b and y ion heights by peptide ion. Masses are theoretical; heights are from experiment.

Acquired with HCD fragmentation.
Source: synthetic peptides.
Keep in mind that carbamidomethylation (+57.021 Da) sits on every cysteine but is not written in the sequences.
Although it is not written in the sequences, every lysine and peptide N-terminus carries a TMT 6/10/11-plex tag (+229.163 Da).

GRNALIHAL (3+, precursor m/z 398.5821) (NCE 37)
[
  132.1019,0.20 [y1]
  203.1390,0.09 [y2]
  222.1500,0.04 [b2^2]
  279.1715,0.07 [b3^2]
  287.1917,0.01 [b1]
  314.6901,0.37 [b4^2]
  340.1979,0.03 [y3]
  371.2321,1.00 [b5^2]
  427.7741,0.62 [b6^2]
  443.2928,0.01 [b2]
  496.3036,0.06 [b7^2]
  628.3728,0.03 [b4]
  741.4569,0.18 [b5]
  854.5410,0.05 [b6]
]

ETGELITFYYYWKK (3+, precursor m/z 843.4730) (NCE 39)
[
  359.2128,0.62 [b1]
  367.2704,0.05 [y2^2]
  376.2757,1.00 [y1]
  460.2605,0.19 [b2]
  460.3101,0.14 [y3^2]
  517.2819,0.14 [b3]
  541.8418,0.24 [y4^2]
  623.3734,0.16 [y5^2]
  646.3245,0.89 [b4]
  704.9051,0.11 [y6^2]
  733.5336,0.32 [y2]
  759.4086,0.81 [b5]
  778.4393,0.08 [y7^2]
  828.9631,0.11 [y8^2]
  872.4927,0.54 [b6]
  919.6129,0.27 [y3]
  973.5403,0.30 [b7]
  1082.6763,0.22 [y4]
  1120.6088,0.11 [b8]
  1245.7396,0.14 [y5]
  1283.6721,0.11 [b9]
  1408.8030,0.08 [y6]
]

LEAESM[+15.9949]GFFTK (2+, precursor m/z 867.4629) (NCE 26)
[
  343.2543,0.82 [b1]
  376.2757,0.73 [y1]
  472.2969,1.00 [b2]
  477.3234,0.49 [y2]
  543.3340,0.45 [b3]
  624.3918,0.50 [y3]
  672.3766,0.92 [b4]
  696.3394,0.02 [y10^2]
  759.4086,0.36 [b5]
  771.4603,0.14 [y4]
  828.4817,0.57 [y5]
  906.4440,0.27 [b6]
  963.4655,0.10 [b7]
  975.5171,0.14 [y6]
  1062.5492,0.46 [y7]
  1110.5339,0.26 [b8]
  1191.5917,0.19 [y8]
  1257.6023,0.18 [b9]
  1262.6288,0.38 [y9]
  1358.6500,0.16 [b10]
  1391.6714,0.33 [y10]
]

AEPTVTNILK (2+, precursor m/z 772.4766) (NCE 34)
[
  301.2073,0.33 [b1]
  376.2757,0.59 [y1]
  430.2499,1.00 [b2]
  489.3598,0.35 [y2]
  557.8553,0.04 [y8^2]
  602.4438,0.10 [y3]
  628.3503,0.09 [b4]
  716.4868,0.14 [y4]
  727.4188,0.23 [b5]
  817.5345,0.38 [y5]
  828.4664,0.13 [b6]
  916.6029,0.12 [y6]
  942.5094,0.17 [b7]
  1017.6506,0.04 [y7]
  1055.5934,0.18 [b8]
  1114.7034,0.89 [y8]
  1168.6775,0.17 [b9]
  1243.7460,0.14 [y9]
]